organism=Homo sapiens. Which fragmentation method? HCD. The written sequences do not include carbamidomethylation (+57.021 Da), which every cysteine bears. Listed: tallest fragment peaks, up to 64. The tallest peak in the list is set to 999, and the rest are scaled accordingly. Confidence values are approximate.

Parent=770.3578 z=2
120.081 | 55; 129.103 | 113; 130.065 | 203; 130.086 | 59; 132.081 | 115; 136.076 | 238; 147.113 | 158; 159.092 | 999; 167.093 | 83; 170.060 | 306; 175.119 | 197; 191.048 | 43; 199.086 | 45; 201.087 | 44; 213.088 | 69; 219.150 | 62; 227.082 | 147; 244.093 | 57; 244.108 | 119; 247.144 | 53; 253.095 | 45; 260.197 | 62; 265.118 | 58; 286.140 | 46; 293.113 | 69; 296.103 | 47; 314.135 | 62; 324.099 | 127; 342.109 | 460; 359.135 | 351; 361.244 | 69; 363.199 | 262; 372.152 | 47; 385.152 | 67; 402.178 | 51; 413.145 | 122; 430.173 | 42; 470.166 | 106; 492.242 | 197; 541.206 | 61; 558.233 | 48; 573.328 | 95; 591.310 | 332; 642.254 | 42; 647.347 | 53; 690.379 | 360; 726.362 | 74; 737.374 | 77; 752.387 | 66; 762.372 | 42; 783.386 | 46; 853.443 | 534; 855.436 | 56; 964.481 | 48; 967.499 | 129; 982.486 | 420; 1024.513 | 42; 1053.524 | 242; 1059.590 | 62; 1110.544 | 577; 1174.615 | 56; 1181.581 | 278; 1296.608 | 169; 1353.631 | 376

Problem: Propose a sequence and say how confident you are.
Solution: WGDAGAEYVVESTGV
Confidence in the match: 0.90
Lower-ranked matches: none

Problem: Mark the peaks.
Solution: 136.076: imm. Y, 159.092: imm. W, 201.087: AE internal, 244.108: b2, 359.135: b3, 430.173: b4, 492.242: y5, 558.233: b6, 591.310: y6, 690.379: y7, 853.443: y8, 964.481: y9-H2O, 982.486: y9, 1053.524: y10, 1110.544: y11, 1181.581: y12, 1296.608: y13, 1353.631: y14

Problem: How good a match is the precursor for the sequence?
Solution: The m/z calculates to 770.3517, so the error is +7.9 ppm.

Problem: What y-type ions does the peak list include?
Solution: y5, y6, y7, y8, y9, y10, y11, y12, y13 and y14.

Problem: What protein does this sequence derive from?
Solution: Glyceraldehyde-3-phosphate dehydrogenase (GAPDH, P04406), residues 87 to 101.

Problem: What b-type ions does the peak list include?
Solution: b2, b3, b4 and b6.